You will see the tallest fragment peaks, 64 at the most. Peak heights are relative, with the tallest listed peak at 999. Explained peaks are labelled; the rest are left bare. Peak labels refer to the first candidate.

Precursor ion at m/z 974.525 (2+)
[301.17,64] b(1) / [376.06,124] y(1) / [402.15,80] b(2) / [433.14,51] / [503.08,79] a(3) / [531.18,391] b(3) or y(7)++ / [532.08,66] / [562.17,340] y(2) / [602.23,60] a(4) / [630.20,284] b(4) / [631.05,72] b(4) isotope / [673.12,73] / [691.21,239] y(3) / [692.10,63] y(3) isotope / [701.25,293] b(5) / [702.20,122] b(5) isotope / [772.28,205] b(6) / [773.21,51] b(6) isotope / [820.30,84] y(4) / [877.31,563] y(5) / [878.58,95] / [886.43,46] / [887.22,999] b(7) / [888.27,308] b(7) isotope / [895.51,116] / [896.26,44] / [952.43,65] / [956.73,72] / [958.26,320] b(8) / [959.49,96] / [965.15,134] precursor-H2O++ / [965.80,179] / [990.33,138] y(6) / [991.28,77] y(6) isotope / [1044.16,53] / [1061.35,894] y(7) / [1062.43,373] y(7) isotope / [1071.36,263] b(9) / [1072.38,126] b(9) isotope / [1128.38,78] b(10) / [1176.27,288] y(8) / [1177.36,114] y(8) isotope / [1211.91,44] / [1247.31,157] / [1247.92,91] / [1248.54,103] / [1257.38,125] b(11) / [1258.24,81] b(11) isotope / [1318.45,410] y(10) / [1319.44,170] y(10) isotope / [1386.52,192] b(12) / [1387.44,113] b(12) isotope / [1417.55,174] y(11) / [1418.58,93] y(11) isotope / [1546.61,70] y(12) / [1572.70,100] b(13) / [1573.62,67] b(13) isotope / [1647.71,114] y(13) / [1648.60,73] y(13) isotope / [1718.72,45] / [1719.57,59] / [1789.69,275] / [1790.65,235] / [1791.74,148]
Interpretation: [TMT6plex]-ATEVAADALGEEWK[TMT6plex] (very high, 99%)
PTMs: a TMT 6/10/11-plex tag on the N-terminus and a TMT 6/10/11-plex tag on K14 | Elemental formula: C81[13C]8H140N18[15N]2O28 | Bond coverage: 13 of 13 | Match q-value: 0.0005 | Organism: Homo sapiens | Residues the ladder does not order: none

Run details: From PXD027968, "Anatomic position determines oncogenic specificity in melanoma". The material is from Homo sapiens. Recorded for this sample: strain: WM3918; material: melanoma cells; genotype: CRKL overexpression; extract: anti-V5 immunoprecipitation; multiplexed groups: V5-tagged CRKL bait (6 replicates) and untagged CRKL control (5 replicates). Protein cleavage by trypsin. The peptide ions were fragmented by CID; the mass spectrometer was Orbitrap Fusion Lumos. Fragment m/z values are accurate only to about 0.5.